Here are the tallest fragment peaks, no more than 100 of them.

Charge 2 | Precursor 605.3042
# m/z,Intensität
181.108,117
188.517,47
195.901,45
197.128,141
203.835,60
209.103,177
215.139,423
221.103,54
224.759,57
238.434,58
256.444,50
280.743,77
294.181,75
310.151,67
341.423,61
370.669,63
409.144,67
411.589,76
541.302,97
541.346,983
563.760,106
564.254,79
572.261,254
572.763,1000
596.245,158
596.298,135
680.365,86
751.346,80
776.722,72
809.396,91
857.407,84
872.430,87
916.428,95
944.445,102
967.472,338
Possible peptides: {"ELSAEEKEFK": "90%"}
Modified residues: none | Elemental formula: C53H84N12O20 | Monoisotopic mass: 1208.5925 Da | Precursor error: +1.1 ppm | Cleavages seen: 4 of 9 | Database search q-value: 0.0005 | Neutral mass: 1208.594 Da | Order taken from the database: E1-L2, S3-A4, E6-E8, F9-K10
Peak identities: 215.14 a2; 294.18 y2; 596.30 prec-H2O++; 680.37 y5; 809.40 y6; 916.43 b8; 967.47 y8

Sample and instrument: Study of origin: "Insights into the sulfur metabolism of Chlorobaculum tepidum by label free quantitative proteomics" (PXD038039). The sample was taken from Chlorobaculum tepidum TLS. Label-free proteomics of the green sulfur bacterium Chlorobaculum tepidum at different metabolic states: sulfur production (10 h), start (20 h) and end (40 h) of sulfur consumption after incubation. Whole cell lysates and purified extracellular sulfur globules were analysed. Sample conditions: material: whole cell lysate; time: 40 hours post incubation. Digestion was done with trypsin. Method used for fragmentation: HCD.